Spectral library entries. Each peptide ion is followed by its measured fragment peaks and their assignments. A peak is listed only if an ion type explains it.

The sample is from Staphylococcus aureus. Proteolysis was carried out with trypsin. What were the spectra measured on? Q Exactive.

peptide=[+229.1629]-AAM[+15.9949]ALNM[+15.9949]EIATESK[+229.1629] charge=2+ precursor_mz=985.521
• 230.170 → 999 <whole tag>,
• 273.212 → 236 <a1>,
• 301.207 → 465 <b1>,
• 344.250 → 150 <a2>,
• 372.244 → 515 <b2>,
• 376.276 → 398 <y1>,
• 455.281 → 315 <b3-CH4SO>,
• 463.308 → 706 <y2>,
• 519.280 → 223 <b3>,
• 526.319 → 436 <b4-CH4SO>,
• 562.323 → 77 <a4>,
• 590.317 → 250 <b4>,
• 592.351 → 354 <y3>,
• 639.403 → 382 <b5-CH4SO>,
• 675.407 → 70 <a5>,
• 693.398 → 465 <y4>,
• 703.401 → 204 <b5>,
• 753.446 → 326 <b6-CH4SO>,
• 764.435 → 706 <y5>,
• 789.449 → 102 <a6>,
• 817.444 → 153 <b6>,
• 877.520 → 346 <y6>,
• 900.485 → 96 <b7-CH4SO>,
• 988.552 → 91 <y7-H2O>,
• 1006.562 → 253 <y7>,
• 1089.600 → 281 <y8-CH4SO>,
• 1142.609 → 135 <b9-CH4SO>,
• 1203.642 → 444 <y9-CH4SO>,
• 1213.645 → 124 <b10-CH4SO>,
• 1267.637 → 86 <y9>,
• 1316.725 → 226 <y10-CH4SO>,
• 1380.723 → 64 <y10>,
• 1387.764 → 227 <y11-CH4SO>,
• 1605.841 → 63 <y13-CH4SO>
Confidence in the match: very strong, 99%

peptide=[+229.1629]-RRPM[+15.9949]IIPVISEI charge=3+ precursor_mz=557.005
• 102.055 → 524 <imm. E>,
• 132.102 → 385 <y1>,
• 230.170 → 263 <whole tag>,
• 243.134 → 410 <y2-H2O>,
• 330.166 → 45 <y3-H2O>,
• 995.598 → 99 <b6-NH3>,
• 1012.627 → 282 <b6>,
• 1045.682 → 303 <b7-CH4SO>,
• 1092.653 → 62 <b7-NH3>,
• 1109.680 → 485 <b7>,
• 1144.750 → 704 <b8-CH4SO>,
• 1180.754 → 849 <a8>,
• 1191.724 → 105 <b8-NH3>,
• 1208.749 → 999 <b8>,
• 1257.833 → 243 <b9-CH4SO>,
• 1293.839 → 185 <a9>,
• 1321.832 → 141 <b9>,
• 1344.865 → 164 <b10-CH4SO>,
• 1390.854 → 264 <b10-H2O>,
• 1408.861 → 73 <b10>,
• 1473.907 → 180 <b11-CH4SO>,
• 1509.909 → 46 <a11>,
• 1537.909 → 65 <b11>
Confidence in the match: strong, 95%

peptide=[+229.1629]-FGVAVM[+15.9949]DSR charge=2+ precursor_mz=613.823
• 112.087 → 33 <imm. R-NH3>,
• 158.092 → 62 <y1-NH3>,
• 175.119 → 110 <y1>,
• 230.170 → 354 <whole tag>,
• 244.140 → 19 <y2-H2O>,
• 245.124 → 69 <y2-NH3>,
• 262.151 → 999 <y2>,
• 349.243 → 94 <a1>,
• 360.151 → 18 <y3-NH3>,
• 377.177 → 24 <y3>,
• 377.238 → 77 <b1>,
• 434.260 → 92 <b2>,
• 505.333 → 117 <a3>,
• 533.328 → 178 <b3>,
• 576.370 → 23 <a4>,
• 604.365 → 304 <b4>,
• 630.320 → 34 <y6-CH4SO>,
• 675.438 → 201 <a5>,
• 703.434 → 160 <b5>,
• 776.358 → 151 <y7-NH3>,
• 786.409 → 86 <y8-CH4SO>,
• 786.472 → 43 <b6-CH4SO>,
• 793.385 → 75 <y7>,
• 901.497 → 388 <b7-CH4SO>,
• 965.491 → 27 <b7>
Confidence in the match: very strong, 99%

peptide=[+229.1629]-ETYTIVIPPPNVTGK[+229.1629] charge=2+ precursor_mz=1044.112
• 195.113 → 15 <internal PP>,
• 230.170 → 163 <whole tag>,
• 331.218 → 29 <a1>,
• 359.213 → 92 <b1>,
• 376.276 → 59 <y1>,
• 406.209 → 17 <internal PPPN>,
• 408.225 → 18 <internal PPNV>,
• 432.267 → 15 <a2>,
• 433.297 → 75 <y2>,
• 460.260 → 88 <b2>,
• 505.277 → 33 <internal PPPNV>,
• 534.345 → 95 <y3>,
• 595.329 → 37 <a3>,
• 605.312 → 14 <b3-H2O>,
• 623.324 → 116 <b3>,
• 633.413 → 40 <y4>,
• 696.376 → 36 <a4>,
• 706.360 → 65 <b4-H2O>,
• 724.371 → 319 <b4>,
• 747.456 → 20 <y5>,
• 809.459 → 86 <a5>,
• 819.444 → 116 <b5-H2O>,
• 837.455 → 449 <b5>,
• 844.509 → 210 <y6>,
• 908.528 → 37 <a6>,
• 918.514 → 16 <b6-H2O>,
• 923.553 → 14 <y7-H2O>,
• 924.535 → 12 <y7-NH3>,
• 936.524 → 677 <b6>,
• 941.561 → 435 <y7>,
• 1020.605 → 28 <y8-H2O>,
• 1031.595 → 11 <b7-H2O>,
• 1038.614 → 999 <y8>,
• 1049.608 → 288 <b7>,
• 1151.698 → 69 <y9>,
• 1250.767 → 23 <y10>
Confidence in the match: very strong, 99%

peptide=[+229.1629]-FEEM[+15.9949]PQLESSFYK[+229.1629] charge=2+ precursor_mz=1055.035
• 120.081 → 36 <imm. F>,
• 230.170 → 999 <whole tag>,
• 339.202 → 43 <internal PQL>,
• 349.243 → 232 <a1>,
• 376.275 → 517 <y1>,
• 377.238 → 293 <b1>,
• 468.244 → 52 <internal PQLE>,
• 478.286 → 166 <a2>,
• 506.281 → 478 <b2>,
• 539.338 → 350 <y2>,
• 607.328 → 316 <a3>,
• 635.323 → 861 <b3>,
• 686.406 → 185 <y3>,
• 718.360 → 411 <b4-CH4SO>,
• 773.439 → 197 <y4>,
• 782.358 → 183 <b4>,
• 860.470 → 336 <y5>,
• 943.471 → 180 <b6-CH4SO>,
• 971.504 → 36 <y6-H2O>,
• 989.513 → 194 <y6>,
• 1007.467 → 40 <b6>,
• 1023.034 → 450 <prec-CH4SO 2+>,
• 1046.527 → 50 <prec-NH3 2+>,
• 1102.596 → 134 <y7>,
• 1185.597 → 122 <b8-CH4SO>,
• 1230.662 → 34 <y8>,
• 1272.633 → 37 <b9-CH4SO>,
• 1327.708 → 408 <y9>,
• 1359.668 → 37 <b10-CH4SO>,
• 1410.745 → 115 <y10-CH4SO>,
• 1506.722 → 31 <b11-CH4SO>,
• 1539.787 → 49 <y11-CH4SO>,
• 1668.833 → 38 <y12-CH4SO>
Confidence in the match: very strong, 99%